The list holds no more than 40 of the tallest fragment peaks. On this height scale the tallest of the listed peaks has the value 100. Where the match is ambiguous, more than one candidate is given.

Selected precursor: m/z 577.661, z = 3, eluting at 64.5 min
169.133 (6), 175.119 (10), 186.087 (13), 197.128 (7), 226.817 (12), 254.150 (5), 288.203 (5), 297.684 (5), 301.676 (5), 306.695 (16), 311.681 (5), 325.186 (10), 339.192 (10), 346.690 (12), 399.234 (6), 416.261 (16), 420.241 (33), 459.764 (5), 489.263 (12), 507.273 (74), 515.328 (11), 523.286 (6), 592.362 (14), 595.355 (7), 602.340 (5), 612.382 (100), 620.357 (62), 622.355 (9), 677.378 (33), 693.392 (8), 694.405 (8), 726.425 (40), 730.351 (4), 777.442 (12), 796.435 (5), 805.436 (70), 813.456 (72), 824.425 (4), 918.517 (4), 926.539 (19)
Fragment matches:
612.382,y_5
507.273,b_2
813.456,y_7
805.436,b_5
620.357,b_3
726.425,y_6
677.378,b_4
420.241,b_1
926.539,y_8
416.261,y_3
306.695,y_5^2
592.362,a_3
186.087,internal GQ
777.442,a_5
489.263,b_2-H2O
515.328,y_4
175.119,y_1
325.186,internal PVQ
197.128,internal PV
595.355,y_5-NH3
399.234,y_3-NH3
169.133,internal PV-CO
602.340,b_3-H2O
288.203,y_2
796.435,y_7-NH3
918.517,b_6
Sequence: [+304.2071]-N[+0.9840]SIGQLSNPVQIR (confidence 0.99)
Modified residues: a TMTpro tag on the N-terminus and deamidation on N1 | Chemical formula: C68[13C]7H128N20[15N]2O24 | Explained intensity: 87% | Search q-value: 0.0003 | From protein: Large ribosomal subunit protein uL29 (rpmC, Q6MJ22) | Neutral mass: 1729.961 Da | Stretches of unproven order: none

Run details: Digest: trypsin. MS/MS acquired on Orbitrap Fusion Lumos.